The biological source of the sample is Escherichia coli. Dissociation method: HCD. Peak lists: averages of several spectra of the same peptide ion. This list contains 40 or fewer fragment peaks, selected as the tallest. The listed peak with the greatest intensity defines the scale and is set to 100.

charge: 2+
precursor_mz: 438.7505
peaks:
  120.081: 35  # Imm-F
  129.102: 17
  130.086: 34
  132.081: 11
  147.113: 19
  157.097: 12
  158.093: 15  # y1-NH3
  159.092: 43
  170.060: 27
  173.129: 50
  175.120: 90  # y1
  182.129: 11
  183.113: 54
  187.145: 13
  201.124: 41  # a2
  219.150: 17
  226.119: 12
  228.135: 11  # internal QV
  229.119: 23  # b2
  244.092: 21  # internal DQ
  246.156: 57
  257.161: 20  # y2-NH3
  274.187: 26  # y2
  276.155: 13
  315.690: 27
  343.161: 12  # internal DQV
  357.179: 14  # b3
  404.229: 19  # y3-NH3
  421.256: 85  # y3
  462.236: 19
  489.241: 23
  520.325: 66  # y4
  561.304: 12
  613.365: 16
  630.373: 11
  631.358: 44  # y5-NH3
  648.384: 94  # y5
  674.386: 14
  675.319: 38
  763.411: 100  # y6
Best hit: LDQVFVR, probability 99%
Modifications: none
Theoretical neutral mass: 875.4865 Da
Bond coverage: 6 of 6
Source protein: Cyclic di-GMP phosphodiesterase PdeR (pdeR, P77334)
Organism: Escherichia coli
Order not fixed by the main ion series: none